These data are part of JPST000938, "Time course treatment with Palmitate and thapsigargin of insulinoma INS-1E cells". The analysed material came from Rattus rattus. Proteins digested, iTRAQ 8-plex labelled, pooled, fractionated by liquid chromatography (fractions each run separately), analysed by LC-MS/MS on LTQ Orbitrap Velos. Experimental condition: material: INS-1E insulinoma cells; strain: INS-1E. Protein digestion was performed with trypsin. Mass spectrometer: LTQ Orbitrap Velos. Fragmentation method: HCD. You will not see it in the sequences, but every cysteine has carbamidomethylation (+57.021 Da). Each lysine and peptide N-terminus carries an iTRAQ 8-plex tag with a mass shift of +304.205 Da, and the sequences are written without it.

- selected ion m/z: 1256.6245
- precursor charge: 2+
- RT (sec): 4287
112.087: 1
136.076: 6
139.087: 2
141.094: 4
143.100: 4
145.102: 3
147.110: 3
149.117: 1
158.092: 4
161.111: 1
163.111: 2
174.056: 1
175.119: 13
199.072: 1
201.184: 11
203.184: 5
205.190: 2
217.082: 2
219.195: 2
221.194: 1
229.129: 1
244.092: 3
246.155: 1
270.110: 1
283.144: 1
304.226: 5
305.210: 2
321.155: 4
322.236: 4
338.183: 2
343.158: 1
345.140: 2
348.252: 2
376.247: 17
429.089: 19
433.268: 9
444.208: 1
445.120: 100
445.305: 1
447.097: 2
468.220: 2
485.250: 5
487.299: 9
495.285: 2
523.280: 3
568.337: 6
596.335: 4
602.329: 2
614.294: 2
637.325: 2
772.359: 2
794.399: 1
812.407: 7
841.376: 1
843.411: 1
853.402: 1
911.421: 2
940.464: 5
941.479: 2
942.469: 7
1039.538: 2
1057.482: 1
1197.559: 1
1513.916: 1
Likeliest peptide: AGYTDQVVIGM[Oxidation]DVAASEFYR
Est. probability: 0.99
Modifications: oxidation on M11
Bond coverage: 14 of 19
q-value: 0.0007
Neutral mass: 2511.234 Da
Annotation:
112.087 → imm R-NH3
136.076 → imm Y
158.092 → y1-NH3
175.119 → y1
305.210 → cleaved tag
321.155 → y2-NH3
338.183 → y2
343.158 → DQV internal
345.140 → TDQ internal
348.252 → a1
376.247 → b1
433.268 → b2
444.208 → TDQV internal
468.220 → y3-NH3
485.250 → y3
568.337 → a3
596.335 → b3
614.294 → y4
772.359 → y6
794.399 → b5-H2O
812.407 → b5
843.411 → y7
940.464 → b6
941.479 → b6 M+1
942.469 → y8
1039.538 → b7
1057.482 → y9
1197.559 → y11-CH4SO